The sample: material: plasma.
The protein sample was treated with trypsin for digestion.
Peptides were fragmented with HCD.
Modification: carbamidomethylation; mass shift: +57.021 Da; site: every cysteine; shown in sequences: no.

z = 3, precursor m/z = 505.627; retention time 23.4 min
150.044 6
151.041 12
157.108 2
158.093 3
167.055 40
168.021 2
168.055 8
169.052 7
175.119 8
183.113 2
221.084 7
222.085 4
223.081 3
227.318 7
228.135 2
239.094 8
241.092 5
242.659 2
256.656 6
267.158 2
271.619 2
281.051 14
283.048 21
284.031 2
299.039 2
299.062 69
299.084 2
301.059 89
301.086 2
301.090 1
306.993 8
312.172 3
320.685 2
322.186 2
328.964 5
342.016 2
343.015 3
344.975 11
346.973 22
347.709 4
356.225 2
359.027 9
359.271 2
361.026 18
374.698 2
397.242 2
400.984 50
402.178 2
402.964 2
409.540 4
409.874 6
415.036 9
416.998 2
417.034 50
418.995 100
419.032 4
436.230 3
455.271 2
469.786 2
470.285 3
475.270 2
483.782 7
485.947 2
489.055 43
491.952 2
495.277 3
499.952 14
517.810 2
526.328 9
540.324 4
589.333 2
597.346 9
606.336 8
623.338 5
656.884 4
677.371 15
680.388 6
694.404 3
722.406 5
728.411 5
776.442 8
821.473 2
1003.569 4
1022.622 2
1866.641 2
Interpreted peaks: 175.119 is y(1)+, 322.186 is y(2)+, 436.230 is y(3)+, 606.336 is y(5)+, 677.371 is y(6)+, 776.442 is y(7)+, 1003.569 is y(9)+, 256.656 is b(4)++, 320.685 is b(5)++, 455.271 is b(8)++, 483.782 is b(9)++, 540.324 is b(10)++, 597.346 is b(11)++, 157.108 is y(1)-H2O+, 158.093 is y(1)-NH3+, 495.277 is b(4)-NH3+, 623.338 is b(5)-NH3+, 312.172 is b(5)-NH3++, 722.406 is b(6)-NH3+, 821.473 is b(7)-NH3+, 475.270 is b(9)-NH3++, 499.952 is parent-NH3+++
Candidate: RAQRQVVAGLNFR, high
PTMs: none
Monoisotopic mass: 1513.8590 Da
Bond coverage: 9 of 12
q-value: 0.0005
Neutral mass: 1513.859 Da
Residues the ladder does not order: R1-R4